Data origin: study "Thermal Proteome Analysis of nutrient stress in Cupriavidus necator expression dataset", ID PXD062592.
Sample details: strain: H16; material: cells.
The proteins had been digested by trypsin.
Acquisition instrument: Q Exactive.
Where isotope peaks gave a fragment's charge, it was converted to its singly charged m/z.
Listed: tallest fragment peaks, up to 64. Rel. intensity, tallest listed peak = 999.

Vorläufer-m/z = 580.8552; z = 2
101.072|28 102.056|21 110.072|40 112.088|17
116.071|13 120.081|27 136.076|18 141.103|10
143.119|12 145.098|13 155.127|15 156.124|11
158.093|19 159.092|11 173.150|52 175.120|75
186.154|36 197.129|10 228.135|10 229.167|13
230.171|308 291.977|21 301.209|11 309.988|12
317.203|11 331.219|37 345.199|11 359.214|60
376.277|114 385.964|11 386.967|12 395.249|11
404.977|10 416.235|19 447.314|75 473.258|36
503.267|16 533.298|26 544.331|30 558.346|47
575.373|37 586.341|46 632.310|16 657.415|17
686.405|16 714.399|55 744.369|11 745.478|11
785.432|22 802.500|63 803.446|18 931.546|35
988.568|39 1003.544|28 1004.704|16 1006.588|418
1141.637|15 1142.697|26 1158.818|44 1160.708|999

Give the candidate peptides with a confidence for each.
1) (+229.16)-EGGLQAK(+229.16) (confident, 99%)

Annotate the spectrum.
immonium Q at 101.072 | immonium E at 102.056 | cleaved tag at 230.171 | a1 at 331.219 | b1 at 359.214 | y1 at 376.277 | b2 at 416.235 | y2 at 447.314 | b3 at 473.258 | y3-17 at 558.346 | y3 at 575.373 | b4 at 586.341 | a5 at 686.405 | b5 at 714.399 | y5 at 745.478 | b6 at 785.432 | y6 at 802.500 | precursor at 1160.708

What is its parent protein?
ABC-type transporter, periplasmic component: HAAT family (H16_A1043, Q0KCT6), residues 255 to 261.

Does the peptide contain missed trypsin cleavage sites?
The peptide contains none.

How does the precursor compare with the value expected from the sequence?
The calculated m/z comes out at 580.8556, for an error of -0.7 ppm.

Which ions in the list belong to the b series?
b1, b2, b3, b4, b5 and b6.